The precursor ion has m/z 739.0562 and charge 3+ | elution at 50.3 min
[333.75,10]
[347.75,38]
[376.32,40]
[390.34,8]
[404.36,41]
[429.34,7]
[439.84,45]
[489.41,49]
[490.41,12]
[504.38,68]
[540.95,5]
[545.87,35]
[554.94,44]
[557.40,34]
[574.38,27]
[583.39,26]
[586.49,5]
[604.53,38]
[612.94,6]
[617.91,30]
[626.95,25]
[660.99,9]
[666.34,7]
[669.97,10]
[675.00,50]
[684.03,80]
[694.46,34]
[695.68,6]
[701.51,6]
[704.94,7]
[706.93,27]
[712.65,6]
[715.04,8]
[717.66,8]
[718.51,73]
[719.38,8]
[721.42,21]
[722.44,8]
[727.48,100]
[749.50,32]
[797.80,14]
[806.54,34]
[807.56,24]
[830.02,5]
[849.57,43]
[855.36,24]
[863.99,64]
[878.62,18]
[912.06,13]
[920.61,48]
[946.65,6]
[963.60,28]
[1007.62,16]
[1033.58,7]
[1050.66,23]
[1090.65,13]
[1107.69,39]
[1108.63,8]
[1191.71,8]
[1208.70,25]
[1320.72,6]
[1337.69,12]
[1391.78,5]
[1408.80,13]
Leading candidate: [+229.1629]-QAQHLAETGSNMNDLK[+229.1629] [98%]
Molecular formula: C87[13C]8H157N25[15N]2O31S
Error: -0.0 ppm
Cleavages seen: 14 of 15
Neutral mass: 2214.147 Da
Assigned peaks:
* 347.75 = b4²⁺
* 376.32 = y1
* 404.36 = b5²⁺
* 429.34 = b2
* 439.84 = b6²⁺
* 489.41 = y2
* 490.41 = y2+i
* 504.38 = b7²⁺
* 557.40 = b3
* 574.38 = b9-H2O²⁺
* 583.39 = b9²⁺
* 586.49 = y3-H2O
* 604.53 = y3
* 617.91 = b10-H2O²⁺
* 626.95 = b10²⁺
* 675.00 = b11-H2O²⁺
* 684.03 = b11²⁺
* 694.46 = b4
* 701.51 = y4-NH3
* 704.94 = y11²⁺
* 718.51 = y4
* 719.38 = y4+i
* 749.50 = b12²⁺
* 806.54 = b13²⁺
* 830.02 = y13²⁺
* 849.57 = y5
* 863.99 = b14²⁺
* 878.62 = b6
* 920.61 = b15²⁺
* 946.65 = y6-NH3
* 963.60 = y6
* 1007.62 = b7
* 1033.58 = y7-NH3
* 1050.66 = y7
* 1090.65 = b8-H2O or y8-NH3
* 1107.69 = y8
* 1191.71 = y9-NH3
* 1208.70 = y9
* 1320.72 = y10-NH3
* 1337.69 = y10
* 1391.78 = y11-NH3
* 1408.80 = y11

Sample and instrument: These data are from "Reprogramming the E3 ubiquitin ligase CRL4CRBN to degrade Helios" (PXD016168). Taxonomy: Homo sapiens. Experimental condition: run type: fraction series; strain: Jurkat; material: cells; health: T-cell acute lymphoblastic leukemia cell line; time: 4 hours; tmt channels: vehicle (DMSO) x3, ALV1 1 µM, ALV2 1 µM; fraction: 21. Digest: trypsin. Spectra from Orbitrap Fusion Lumos, fragmentation method CID. Low-resolution MS/MS; allow 0.5 m/z on fragment masses.